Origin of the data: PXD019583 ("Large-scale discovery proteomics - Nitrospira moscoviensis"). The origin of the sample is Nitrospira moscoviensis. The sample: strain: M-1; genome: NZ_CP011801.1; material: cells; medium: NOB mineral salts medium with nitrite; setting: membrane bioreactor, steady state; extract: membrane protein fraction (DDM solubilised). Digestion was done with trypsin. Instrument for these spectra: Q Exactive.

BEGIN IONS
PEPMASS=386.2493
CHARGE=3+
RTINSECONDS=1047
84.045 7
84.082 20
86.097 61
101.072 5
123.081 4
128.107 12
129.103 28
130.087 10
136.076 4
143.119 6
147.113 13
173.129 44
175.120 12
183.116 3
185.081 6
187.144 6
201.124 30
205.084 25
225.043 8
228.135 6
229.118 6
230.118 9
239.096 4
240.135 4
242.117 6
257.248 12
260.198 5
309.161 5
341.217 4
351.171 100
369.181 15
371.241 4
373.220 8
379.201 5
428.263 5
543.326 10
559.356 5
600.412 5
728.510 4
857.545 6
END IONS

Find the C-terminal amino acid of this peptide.
Lysine (K)

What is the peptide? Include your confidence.
VTVEKLNIIK (prob. 99%)

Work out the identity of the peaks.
{"immonium E-H2O": 84.045, "immonium K-NH3": 84.082, "immonium L/I": 86.097, "y1-H2O": 129.103, "y1-NH3": 130.087, "y1": 147.113, "a2": 173.129, "b2-H2O": 183.116, "y3^2": 187.144, "b2": 201.124, "y2": 260.198, "internal LNI": 341.217, "y5": 600.412, "y6": 728.510, "y7": 857.545}